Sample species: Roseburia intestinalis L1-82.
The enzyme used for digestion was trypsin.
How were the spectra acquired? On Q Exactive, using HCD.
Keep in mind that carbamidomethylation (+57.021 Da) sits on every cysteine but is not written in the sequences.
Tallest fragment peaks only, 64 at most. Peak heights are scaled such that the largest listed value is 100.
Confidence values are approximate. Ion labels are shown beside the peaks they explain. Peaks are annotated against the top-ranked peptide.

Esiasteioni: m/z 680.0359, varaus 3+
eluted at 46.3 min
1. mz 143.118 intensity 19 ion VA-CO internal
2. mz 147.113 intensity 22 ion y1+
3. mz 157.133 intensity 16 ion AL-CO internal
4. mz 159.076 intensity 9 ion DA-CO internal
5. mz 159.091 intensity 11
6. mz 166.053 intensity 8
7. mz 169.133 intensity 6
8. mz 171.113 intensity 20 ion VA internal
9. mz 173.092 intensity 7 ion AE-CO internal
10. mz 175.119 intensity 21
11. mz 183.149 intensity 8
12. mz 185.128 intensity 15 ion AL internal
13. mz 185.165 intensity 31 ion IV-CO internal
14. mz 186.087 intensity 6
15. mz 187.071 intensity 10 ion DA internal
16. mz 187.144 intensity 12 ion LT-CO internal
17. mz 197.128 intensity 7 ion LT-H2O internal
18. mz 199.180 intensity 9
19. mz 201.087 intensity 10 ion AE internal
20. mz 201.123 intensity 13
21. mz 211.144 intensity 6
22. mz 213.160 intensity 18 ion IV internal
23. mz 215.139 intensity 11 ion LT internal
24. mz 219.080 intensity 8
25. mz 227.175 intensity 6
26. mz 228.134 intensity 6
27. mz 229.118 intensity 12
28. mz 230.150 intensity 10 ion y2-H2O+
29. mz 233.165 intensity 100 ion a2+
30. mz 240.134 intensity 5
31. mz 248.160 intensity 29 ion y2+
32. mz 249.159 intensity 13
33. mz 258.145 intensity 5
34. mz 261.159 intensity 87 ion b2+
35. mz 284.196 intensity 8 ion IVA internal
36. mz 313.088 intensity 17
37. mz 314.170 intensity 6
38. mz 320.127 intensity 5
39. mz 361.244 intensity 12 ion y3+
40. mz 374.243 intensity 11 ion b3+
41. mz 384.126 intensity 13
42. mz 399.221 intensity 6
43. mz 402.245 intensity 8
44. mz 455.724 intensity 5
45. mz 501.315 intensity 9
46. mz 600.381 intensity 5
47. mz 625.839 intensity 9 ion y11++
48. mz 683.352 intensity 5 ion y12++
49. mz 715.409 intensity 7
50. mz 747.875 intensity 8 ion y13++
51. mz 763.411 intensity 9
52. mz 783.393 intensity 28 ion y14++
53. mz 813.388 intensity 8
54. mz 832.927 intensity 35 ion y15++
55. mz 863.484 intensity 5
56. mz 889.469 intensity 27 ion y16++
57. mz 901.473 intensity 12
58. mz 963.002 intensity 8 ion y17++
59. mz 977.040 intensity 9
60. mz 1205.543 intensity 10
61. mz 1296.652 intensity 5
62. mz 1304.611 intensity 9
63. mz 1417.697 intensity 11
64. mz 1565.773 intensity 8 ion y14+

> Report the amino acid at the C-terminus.
That is lysine (K).

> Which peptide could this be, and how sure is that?
- IFIVAEDAALRDSFELTK	confident, 99%

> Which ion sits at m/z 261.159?
m/z 261.159, ion b2+, the first 2 residues (IF), charge 1+.

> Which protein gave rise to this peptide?
Valine--tRNA ligase (valS, A0AAQ2UA76), residues 760 to 777.

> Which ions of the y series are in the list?
y1, y2, y3, y11, y12, y13, y14, y15, y16 and y17.

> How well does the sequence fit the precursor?
By calculation the m/z is 680.0334, which means an error of +3.7 ppm.